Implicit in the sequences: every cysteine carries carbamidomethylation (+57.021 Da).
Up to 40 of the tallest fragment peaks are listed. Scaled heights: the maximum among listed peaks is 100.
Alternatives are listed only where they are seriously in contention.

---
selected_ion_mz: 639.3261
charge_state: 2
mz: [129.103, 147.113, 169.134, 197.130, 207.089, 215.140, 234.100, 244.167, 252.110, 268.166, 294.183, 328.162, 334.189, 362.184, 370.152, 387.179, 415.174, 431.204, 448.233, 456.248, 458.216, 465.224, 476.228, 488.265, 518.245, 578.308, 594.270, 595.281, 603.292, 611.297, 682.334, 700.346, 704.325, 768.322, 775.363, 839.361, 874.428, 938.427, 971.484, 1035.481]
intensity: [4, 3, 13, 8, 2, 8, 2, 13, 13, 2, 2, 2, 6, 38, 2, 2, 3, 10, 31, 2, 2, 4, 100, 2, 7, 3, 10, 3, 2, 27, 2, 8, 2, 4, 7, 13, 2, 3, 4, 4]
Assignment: HNNVIPN(+0.98)GHFK, 95%
PTMs: deamidation on N7 | Chemical formula: C57H84N18O16 | Precursor error: +5.0 ppm | Share of listed intensity explained: 11% | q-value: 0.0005 | Measured neutral mass: 1276.638 Da | Residues the ladder does not order: H1-N2, N3-V4, G8-H9
Peak labels:
147.113,y1
294.183,y2
488.265,y4
603.292,y5
700.346,y6
252.110,b2
465.224,b4
578.308,b5
129.103,y1-H2O
234.100,b2-H2O

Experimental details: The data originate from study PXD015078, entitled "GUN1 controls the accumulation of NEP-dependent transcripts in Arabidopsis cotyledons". Taxon: Arabidopsis thaliana. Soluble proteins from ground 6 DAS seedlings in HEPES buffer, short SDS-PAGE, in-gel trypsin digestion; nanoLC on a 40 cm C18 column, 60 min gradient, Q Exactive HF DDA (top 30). Proteolysis: trypsin.